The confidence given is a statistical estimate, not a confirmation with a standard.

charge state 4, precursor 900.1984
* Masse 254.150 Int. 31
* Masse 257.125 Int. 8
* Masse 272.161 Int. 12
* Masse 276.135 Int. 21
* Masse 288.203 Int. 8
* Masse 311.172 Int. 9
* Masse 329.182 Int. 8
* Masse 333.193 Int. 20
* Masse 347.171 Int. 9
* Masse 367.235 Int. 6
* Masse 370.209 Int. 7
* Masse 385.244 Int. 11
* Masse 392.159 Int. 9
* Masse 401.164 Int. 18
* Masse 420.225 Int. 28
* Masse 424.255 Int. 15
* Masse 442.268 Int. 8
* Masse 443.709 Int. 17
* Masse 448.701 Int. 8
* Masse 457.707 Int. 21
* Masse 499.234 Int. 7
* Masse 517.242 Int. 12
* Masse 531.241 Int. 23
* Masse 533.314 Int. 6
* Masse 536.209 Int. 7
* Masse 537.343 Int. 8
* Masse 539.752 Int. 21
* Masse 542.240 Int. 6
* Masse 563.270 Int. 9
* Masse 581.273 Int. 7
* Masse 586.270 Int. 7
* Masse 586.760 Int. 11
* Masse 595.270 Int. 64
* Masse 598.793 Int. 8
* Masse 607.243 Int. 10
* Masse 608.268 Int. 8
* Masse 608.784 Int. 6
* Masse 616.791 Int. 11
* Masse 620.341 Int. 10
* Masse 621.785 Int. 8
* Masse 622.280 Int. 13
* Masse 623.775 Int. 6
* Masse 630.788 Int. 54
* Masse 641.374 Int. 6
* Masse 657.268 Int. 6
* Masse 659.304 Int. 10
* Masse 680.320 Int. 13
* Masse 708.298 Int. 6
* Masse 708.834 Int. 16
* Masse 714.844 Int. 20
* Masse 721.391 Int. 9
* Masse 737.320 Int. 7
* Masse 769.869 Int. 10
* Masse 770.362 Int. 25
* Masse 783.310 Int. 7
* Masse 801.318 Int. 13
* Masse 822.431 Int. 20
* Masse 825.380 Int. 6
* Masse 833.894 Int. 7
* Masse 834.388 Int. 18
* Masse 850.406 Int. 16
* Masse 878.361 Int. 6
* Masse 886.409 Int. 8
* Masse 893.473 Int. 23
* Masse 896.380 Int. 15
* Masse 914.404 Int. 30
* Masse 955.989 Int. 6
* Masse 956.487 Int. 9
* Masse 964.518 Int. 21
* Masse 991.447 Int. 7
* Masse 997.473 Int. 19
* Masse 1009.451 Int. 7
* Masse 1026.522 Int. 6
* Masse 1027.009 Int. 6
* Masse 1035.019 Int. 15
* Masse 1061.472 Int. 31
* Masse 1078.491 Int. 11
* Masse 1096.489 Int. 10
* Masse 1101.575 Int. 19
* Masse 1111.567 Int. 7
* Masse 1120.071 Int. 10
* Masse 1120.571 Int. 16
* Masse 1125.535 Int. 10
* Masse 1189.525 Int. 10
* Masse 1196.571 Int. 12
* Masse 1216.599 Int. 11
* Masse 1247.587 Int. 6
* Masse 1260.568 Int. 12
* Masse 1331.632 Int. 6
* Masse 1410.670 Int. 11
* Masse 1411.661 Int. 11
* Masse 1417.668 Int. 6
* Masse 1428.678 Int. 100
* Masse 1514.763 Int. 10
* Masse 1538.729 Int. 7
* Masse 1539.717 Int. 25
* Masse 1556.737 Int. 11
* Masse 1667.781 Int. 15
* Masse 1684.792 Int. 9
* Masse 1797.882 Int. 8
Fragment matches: {"254.150": "IGT-H2O internal", "257.125": "QQ internal", "272.161": "IGT internal", "276.135": "b2", "329.182": "GIGT internal", "333.193": "y2", "347.171": "FQA internal", "370.209": "LQQ internal", "385.244": "IGTL internal", "392.159": "b7-H2O 2+", "401.164": "b7 2+", "420.225": "y3", "448.701": "b8-H2O 2+", "457.707": "b8 2+", "531.241": "b9 2+", "533.314": "y4", "536.209": "PDDHA internal", "542.240": "b4", "563.270": "b16 3+", "586.270": "b10-H2O 2+", "586.760": "b10-NH3 2+", "595.270": "b10 2+", "607.243": "PDDHAA internal", "620.341": "y5", "621.785": "b11-H2O 2+", "622.280": "b11-NH3 2+", "630.788": "b11 2+", "657.268": "b5", "680.320": "b12 2+", "708.834": "b13 2+", "714.844": "y13 2+", "721.391": "y6", "737.320": "b7-CH4SO", "769.869": "y14-H2O 2+", "770.362": "y14-NH3 2+", "783.310": "b7-H2O", "801.318": "b7", "822.431": "y7", "833.894": "y15-H2O 2+", "834.388": "y15-NH3 2+", "850.406": "b8-CH4SO", "886.409": "a8", "893.473": "y8", "914.404": "b8", "955.989": "y17 2+", "956.487": "y17 2+ M+1", "964.518": "y9", "997.473": "b9-CH4SO", "1035.019": "y19 2+", "1061.472": "b9", "1101.575": "y10", "1111.567": "y21-NH3 2+", "1120.071": "y21 2+", "1120.571": "y21 2+ M+1", "1125.535": "b10-CH4SO", "1189.525": "b10", "1196.571": "b11-CH4SO", "1216.599": "y11", "1260.568": "b11", "1331.632": "y12", "1410.670": "y13-H2O", "1411.661": "y13-NH3", "1428.678": "y13", "1538.729": "y14-H2O", "1539.717": "y14-NH3", "1556.737": "y14", "1667.781": "y15-NH3", "1684.792": "y15", "1797.882": "y16"}
Candidate: KM[Oxidation]EHDGSLFQAVGIGTLLQQPDDHAATTSLSWK
Confidence: secure, 99%
Molecular formula: C157H245N43O52S
Monoisotopic mass: 3596.7569 Da
Error: +2.1 ppm
Explained intensity: 80%
Bonds covered: 27 of 32
Protein: Hypoxia-inducible factor 1-alpha (HIF1A, Q16665)
Protein positions: 721-753
Order taken from the database: K1-M2, E3-H4, G6-S7, G15-T16, W32-K33

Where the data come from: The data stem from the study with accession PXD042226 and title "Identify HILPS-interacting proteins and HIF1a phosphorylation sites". Species: Homo sapiens. The sample: material: in vitro kinase reaction (recombinant GST-HIF1a); treatment: kinase: PLK1 K82R (kinase-dead control). The digestion used trypsin. Data were collected with HCD fragmentation on Q Exactive.